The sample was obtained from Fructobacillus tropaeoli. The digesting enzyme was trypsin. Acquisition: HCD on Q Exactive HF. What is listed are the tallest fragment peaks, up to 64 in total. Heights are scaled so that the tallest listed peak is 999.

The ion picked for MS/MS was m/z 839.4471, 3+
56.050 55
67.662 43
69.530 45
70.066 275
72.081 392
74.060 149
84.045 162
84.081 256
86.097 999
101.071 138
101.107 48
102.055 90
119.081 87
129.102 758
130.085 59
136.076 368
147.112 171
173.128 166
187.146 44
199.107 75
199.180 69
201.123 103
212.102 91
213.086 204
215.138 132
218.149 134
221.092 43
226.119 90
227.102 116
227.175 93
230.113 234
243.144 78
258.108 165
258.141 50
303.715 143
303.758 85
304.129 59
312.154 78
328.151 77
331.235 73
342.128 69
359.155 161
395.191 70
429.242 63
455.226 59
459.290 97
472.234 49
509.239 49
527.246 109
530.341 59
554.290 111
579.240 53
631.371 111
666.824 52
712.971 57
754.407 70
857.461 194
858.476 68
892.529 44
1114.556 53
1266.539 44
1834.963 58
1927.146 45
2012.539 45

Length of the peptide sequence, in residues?
It has 23 residues.

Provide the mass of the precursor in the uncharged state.
Take the m/z, subtract 1.00728, multiply what remains by 3, and you get 2515.319 Da.

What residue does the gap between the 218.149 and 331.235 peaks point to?
The difference is 113.086, which corresponds to leucine or isoleucine (L/I), residue mass 113.084.

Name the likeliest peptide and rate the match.
KNPDVTVGYTQELLTPETAQLAK
Certainty: almost certain, 99%
Also possible: nothing close

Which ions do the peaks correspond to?
147.11: y1 +K, 74.06: y1++, 218.15: y2 +A, 331.24: y3 +L, 459.29: y4 +Q, 631.37: y6 +TA, 857.46: y8 +PE, 429.24: y8++, 243.14: b2 +KN, 455.23: b4 +PD, 554.29: b5 +V, 754.41: b7 +TV, 666.82: b12++, 129.10: y1-H2O, 130.09: y1-NH3, 201.12: y2-NH3, 226.12: b2-NH3, 101.11: a1, 199.11: int. TP, 199.18: int. LL-CO, 212.10: int. NP, 213.09: int. PD, 215.14: int. LT, 221.09: int. GY, 227.10: int. PE, 227.18: int. LL, 230.11: int. TQ, 258.11: int. QE, 312.15: int. PDV, 328.15: int. TPE, 359.16: int. TQE, 527.25: int. PETAQ, 70.07: imm P, 72.08: imm V, 84.05: imm E-H2O, 84.08: imm K-NH3, 86.10: imm L/I, 101.07: imm Q, 102.06: imm E, 136.08: imm Y

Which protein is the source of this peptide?
D-lactate dehydrogenase (FTRO_0060350, A0A3F3HFV6), residues 22 to 44.